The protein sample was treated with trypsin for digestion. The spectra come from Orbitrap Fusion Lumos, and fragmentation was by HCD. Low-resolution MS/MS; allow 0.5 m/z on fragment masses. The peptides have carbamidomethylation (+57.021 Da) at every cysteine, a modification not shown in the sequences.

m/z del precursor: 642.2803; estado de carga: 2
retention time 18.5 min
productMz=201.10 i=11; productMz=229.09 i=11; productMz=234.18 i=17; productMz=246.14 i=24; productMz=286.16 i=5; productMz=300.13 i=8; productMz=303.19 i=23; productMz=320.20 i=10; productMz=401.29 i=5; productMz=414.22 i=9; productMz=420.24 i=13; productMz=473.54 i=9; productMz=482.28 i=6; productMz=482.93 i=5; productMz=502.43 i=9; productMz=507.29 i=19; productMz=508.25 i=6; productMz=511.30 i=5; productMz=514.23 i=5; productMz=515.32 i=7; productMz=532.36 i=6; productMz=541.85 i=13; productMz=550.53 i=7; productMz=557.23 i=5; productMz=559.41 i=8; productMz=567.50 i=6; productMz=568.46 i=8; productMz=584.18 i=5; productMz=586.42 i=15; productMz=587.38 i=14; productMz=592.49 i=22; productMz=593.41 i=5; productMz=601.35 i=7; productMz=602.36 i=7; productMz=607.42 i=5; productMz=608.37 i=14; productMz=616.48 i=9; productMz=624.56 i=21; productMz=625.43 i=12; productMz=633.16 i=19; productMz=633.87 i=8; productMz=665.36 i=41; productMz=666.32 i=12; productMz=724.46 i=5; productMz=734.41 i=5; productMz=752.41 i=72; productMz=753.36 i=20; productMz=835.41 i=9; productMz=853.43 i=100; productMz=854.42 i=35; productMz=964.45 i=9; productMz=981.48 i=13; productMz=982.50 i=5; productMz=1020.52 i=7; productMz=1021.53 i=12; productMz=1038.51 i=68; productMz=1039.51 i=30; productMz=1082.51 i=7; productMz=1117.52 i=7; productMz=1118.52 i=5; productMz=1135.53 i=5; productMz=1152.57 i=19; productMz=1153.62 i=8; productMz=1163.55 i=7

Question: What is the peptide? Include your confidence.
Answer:
#1 MNGQTSGTSGESK [confident]

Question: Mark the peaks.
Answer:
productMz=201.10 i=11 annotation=none; productMz=229.09 i=11 annotation=b2-NH3; productMz=234.18 i=17 annotation=y2; productMz=246.14 i=24 annotation=b2; productMz=286.16 i=5 annotation=b3-NH3; productMz=300.13 i=8 annotation=none; productMz=303.19 i=23 annotation=b3; productMz=320.20 i=10 annotation=none; productMz=401.29 i=5 annotation=none; productMz=414.22 i=9 annotation=b4-NH3; productMz=420.24 i=13 annotation=y4; productMz=473.54 i=9 annotation=none; productMz=482.28 i=6 annotation=y10-H2O 2+; productMz=482.93 i=5 annotation=none; productMz=502.43 i=9 annotation=none; productMz=507.29 i=19 annotation=y5; productMz=508.25 i=6 annotation=y5 iso1; productMz=511.30 i=5 annotation=none; productMz=514.23 i=5 annotation=b5-H2O; productMz=515.32 i=7 annotation=b5-NH3; productMz=532.36 i=6 annotation=b5; productMz=541.85 i=13 annotation=none; productMz=550.53 i=7 annotation=none; productMz=557.23 i=5 annotation=none; productMz=559.41 i=8 annotation=none; productMz=567.50 i=6 annotation=none; productMz=568.46 i=8 annotation=none; productMz=584.18 i=5 annotation=none; productMz=586.42 i=15 annotation=none; productMz=587.38 i=14 annotation=none; productMz=592.49 i=22 annotation=none; productMz=593.41 i=5 annotation=none; productMz=601.35 i=7 annotation=b6-H2O; productMz=602.36 i=7 annotation=none; productMz=607.42 i=5 annotation=none; productMz=608.37 i=14 annotation=y6; productMz=616.48 i=9 annotation=none; productMz=624.56 i=21 annotation=none; productMz=625.43 i=12 annotation=none; productMz=633.16 i=19 annotation=p-H2O 2+; productMz=633.87 i=8 annotation=none; productMz=665.36 i=41 annotation=y7; productMz=666.32 i=12 annotation=y7 iso1; productMz=724.46 i=5 annotation=none; productMz=734.41 i=5 annotation=y8-H2O; productMz=752.41 i=72 annotation=y8; productMz=753.36 i=20 annotation=y8 iso1; productMz=835.41 i=9 annotation=y9-H2O; productMz=853.43 i=100 annotation=y9; productMz=854.42 i=35 annotation=y9 iso1; productMz=964.45 i=9 annotation=y10-NH3; productMz=981.48 i=13 annotation=y10; productMz=982.50 i=5 annotation=y10 iso1; productMz=1020.52 i=7 annotation=y11-H2O; productMz=1021.53 i=12 annotation=y11-NH3; productMz=1038.51 i=68 annotation=y11; productMz=1039.51 i=30 annotation=y11 iso1; productMz=1082.51 i=7 annotation=none; productMz=1117.52 i=7 annotation=none; productMz=1118.52 i=5 annotation=none; productMz=1135.53 i=5 annotation=y12-NH3; productMz=1152.57 i=19 annotation=y12; productMz=1153.62 i=8 annotation=y12 iso1; productMz=1163.55 i=7 annotation=none